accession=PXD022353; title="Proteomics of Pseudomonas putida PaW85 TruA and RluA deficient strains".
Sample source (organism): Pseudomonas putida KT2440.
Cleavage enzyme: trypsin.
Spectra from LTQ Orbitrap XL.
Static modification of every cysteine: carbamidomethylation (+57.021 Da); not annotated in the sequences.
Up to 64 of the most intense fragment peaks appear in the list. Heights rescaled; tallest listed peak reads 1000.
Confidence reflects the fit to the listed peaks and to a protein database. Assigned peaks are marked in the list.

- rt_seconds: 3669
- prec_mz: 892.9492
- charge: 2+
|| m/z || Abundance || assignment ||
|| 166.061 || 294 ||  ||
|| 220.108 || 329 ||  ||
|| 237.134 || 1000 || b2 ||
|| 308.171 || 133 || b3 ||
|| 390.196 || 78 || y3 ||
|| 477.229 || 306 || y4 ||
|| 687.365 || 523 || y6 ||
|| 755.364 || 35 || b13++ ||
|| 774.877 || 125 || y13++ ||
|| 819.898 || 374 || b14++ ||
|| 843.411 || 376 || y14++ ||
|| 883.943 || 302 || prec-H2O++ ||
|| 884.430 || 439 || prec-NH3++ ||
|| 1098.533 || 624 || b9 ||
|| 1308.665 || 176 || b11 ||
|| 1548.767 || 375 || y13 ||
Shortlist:
1. VHAETFREQPLSNEK (prob. 0.99)
Monoisotopic mass: 1783.8853 Da
Intensity explained: 89%
Bond coverage: 8 of 14
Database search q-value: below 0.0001
Organism: Pseudomonas putida
Neutral mass: 1783.884 Da